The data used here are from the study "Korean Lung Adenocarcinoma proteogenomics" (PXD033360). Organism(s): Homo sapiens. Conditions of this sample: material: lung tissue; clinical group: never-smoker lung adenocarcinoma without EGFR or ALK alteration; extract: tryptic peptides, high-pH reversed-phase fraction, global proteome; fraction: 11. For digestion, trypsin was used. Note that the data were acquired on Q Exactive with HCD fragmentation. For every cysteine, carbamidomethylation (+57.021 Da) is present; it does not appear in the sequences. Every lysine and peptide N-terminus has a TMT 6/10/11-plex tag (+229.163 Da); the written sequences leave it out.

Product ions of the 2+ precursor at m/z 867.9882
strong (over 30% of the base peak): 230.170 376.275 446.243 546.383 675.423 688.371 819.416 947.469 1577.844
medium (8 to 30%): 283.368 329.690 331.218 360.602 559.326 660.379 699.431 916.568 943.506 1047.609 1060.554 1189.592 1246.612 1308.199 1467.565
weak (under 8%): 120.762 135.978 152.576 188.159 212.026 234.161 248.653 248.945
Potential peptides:
* TDLEMQIEGLK (confidence 0.99)
PTMs: only the fixed ones
Elemental formula: C70[13C]8H133N15[15N]2O24S
Theoretical neutral mass: 1733.9639 Da
Mass error: -1.2 ppm
Intensity explained: 77%
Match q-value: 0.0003
Measured neutral mass: 1733.962 Da
Order taken from the database: none
Peak labels: 230.17 = whole tag, 331.22 = b1, 376.28 = y1, 446.24 = b2, 546.38 = y3, 559.33 = b3, 660.38 = a4, 675.42 = y4, 688.37 = b4, 819.42 = b5, 916.57 = y6, 947.47 = b6, 1047.61 = y7, 1060.55 = b7, 1189.59 = b8, 1246.61 = b9